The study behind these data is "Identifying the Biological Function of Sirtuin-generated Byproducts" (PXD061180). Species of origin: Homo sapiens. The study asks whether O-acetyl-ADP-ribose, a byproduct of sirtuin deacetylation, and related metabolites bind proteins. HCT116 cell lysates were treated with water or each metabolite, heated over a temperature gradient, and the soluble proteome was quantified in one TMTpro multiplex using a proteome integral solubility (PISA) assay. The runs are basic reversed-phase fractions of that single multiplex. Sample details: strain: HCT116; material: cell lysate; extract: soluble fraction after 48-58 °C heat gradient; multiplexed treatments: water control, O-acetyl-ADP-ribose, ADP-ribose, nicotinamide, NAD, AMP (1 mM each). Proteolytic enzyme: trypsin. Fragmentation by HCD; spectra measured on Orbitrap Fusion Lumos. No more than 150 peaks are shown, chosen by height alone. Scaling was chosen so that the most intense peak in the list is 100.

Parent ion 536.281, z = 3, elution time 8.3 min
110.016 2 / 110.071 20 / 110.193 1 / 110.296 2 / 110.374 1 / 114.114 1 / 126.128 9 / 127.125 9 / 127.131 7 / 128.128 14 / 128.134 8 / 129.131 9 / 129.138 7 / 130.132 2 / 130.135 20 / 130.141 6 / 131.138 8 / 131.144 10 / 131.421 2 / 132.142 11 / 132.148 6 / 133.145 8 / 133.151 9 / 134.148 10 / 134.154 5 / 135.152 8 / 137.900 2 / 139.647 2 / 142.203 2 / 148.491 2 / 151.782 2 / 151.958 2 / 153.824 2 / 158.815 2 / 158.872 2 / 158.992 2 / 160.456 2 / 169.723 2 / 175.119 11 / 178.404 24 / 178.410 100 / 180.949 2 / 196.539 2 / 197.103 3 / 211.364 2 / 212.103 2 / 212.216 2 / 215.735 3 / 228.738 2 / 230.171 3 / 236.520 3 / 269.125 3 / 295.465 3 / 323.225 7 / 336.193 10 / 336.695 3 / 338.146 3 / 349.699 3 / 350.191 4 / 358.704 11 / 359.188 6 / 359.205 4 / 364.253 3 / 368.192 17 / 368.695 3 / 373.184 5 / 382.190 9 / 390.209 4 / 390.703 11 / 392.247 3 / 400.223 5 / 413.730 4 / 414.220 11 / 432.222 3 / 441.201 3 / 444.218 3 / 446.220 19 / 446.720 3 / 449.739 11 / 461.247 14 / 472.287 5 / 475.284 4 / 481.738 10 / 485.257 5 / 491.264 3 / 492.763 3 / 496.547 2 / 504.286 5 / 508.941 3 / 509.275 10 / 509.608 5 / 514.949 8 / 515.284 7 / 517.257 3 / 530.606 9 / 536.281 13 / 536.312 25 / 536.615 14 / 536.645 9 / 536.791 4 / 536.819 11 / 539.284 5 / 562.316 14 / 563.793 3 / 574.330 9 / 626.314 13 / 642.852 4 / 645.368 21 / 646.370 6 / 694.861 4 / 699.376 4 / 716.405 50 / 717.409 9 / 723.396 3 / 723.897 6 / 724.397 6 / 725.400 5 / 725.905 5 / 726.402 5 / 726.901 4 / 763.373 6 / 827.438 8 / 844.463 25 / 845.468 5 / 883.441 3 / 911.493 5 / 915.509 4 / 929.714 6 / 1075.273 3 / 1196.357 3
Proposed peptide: [TMTpro]-SM[Oxidation]SHQAAIASQR
ID confidence: 99%
Lower-ranked matches: none in contention
Modified residues: a TMTpro tag on the N-terminus and oxidation on M2
Calculated mass: 1605.8218 Da
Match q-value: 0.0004
Protein match: Vacuolar protein sorting-associated protein 26B (VPS26B, Q4G0F5)
Measured neutral mass: 1605.821 Da
Order not shown by the fragments: S10-Q11
Matched peaks: imm. H = 110.071 | tag reporter = 126.128 | tag reporter = 127.125 | tag reporter = 127.131 | tag reporter = 128.128 | tag reporter = 128.134 | tag reporter = 129.131 | tag reporter = 129.138 | tag reporter = 130.132 | tag reporter = 130.135 | tag reporter = 130.141 | tag reporter = 131.138 | tag reporter = 131.144 | tag reporter = 132.142 | tag reporter = 132.148 | tag reporter = 133.145 | tag reporter = 133.151 | tag reporter = 134.148 | tag reporter = 134.154 | tag reporter = 135.152 | y(1) = 175.119 | y(7)-H2O^2+ = 349.699 | y(7)-NH3^2+ = 350.191 | y(7)^2+ = 358.704 | y(7)^2+ iso1 = 359.205 | a(1) = 364.253 | y(3)-NH3 = 373.184 | b(4)^2+ = 382.190 | y(3) = 390.209 | b(1) = 392.247 | y(8)-H2O^2+ = 413.730 | y(8)-NH3^2+ = 414.220 | y(4)-NH3 = 444.218 | b(5)^2+ = 446.220 | b(5)^2+ iso1 = 446.720 | y(4) = 461.247 | b(2)-CH4SO = 475.284 | b(6)^2+ = 481.738 | y(9)^2+ = 491.264 | p-CH4SO^3+ = 514.949 | p-CH4SO^3+ iso1 = 515.284 | b(7)^2+ = 517.257 | p-NH3^3+ = 530.606 | p^3+ = 536.281 | p^3+ iso1 = 536.615 | b(2) = 539.284 | b(3)-CH4SO = 562.316 | y(5) = 574.330 | b(3) = 626.314 | y(6) = 645.368 | y(6) iso1 = 646.370 | y(7)-NH3 = 699.376 | y(7) = 716.405 | y(7) iso1 = 717.409 | b(4) = 763.373 | y(8)-NH3 = 827.438 | y(8) = 844.463 | y(8) iso1 = 845.468